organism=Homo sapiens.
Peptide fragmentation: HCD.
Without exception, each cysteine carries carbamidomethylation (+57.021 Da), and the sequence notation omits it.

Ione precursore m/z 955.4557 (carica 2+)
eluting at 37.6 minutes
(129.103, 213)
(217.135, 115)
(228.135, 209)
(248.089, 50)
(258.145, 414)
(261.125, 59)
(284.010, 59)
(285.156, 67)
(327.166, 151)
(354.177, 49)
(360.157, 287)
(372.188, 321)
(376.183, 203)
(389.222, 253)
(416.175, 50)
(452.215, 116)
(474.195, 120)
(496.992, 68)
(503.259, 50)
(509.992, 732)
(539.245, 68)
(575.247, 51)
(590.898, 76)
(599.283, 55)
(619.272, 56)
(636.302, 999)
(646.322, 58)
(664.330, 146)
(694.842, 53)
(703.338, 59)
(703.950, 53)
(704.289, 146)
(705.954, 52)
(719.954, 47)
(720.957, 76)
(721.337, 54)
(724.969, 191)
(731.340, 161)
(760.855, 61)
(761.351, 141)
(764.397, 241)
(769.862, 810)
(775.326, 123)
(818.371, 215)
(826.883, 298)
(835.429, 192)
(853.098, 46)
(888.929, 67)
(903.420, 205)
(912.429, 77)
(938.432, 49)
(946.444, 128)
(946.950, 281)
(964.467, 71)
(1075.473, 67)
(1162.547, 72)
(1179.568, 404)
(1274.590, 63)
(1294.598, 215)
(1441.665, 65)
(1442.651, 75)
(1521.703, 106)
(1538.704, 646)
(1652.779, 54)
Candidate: SGINPFDSQEAKPYKND (0.99)
Mods: none
Calculated mass: 1908.8854 Da
Precursor mass error: +6.0 ppm
Intensity explained: 73%
Bond coverage: 14 of 16
Source protein: COP9 signalosome complex subunit 2 (COPS2, P61201)
Location: 289-305
Protein's organism: Homo sapiens
Stretches of unproven order: S1-I3
Interpreted peaks: {"internal IN": 228.135, "y2": 248.089, "b3": 258.145, "internal PY": 261.125, "internal GIN": 285.156, "b4-H2O": 354.177, "internal PFD": 360.157, "b4": 372.188, "y3": 376.183, "internal KPY": 389.222, "b5-NH3": 452.215, "y4": 539.245, "internal PFDSQ": 575.247, "b6-NH3": 599.283, "y5-NH3": 619.272, "y5": 636.302, "internal PFDSQE": 704.289, "y12++": 721.337, "b7": 731.340, "y13-H2O++": 760.855, "y13-NH3++": 761.351, "y6": 764.397, "y13++": 769.862, "b8": 818.371, "y14++": 826.883, "y7": 835.429, "b16++": 888.929, "y16-NH3++": 903.420, "precursor-NH3++": 946.950, "y8": 964.467, "b10": 1075.473, "y10-NH3": 1162.547, "y10": 1179.568, "b12": 1274.590, "y11": 1294.598, "y12": 1441.665, "y13-NH3": 1521.703, "y13": 1538.704, "y14": 1652.779}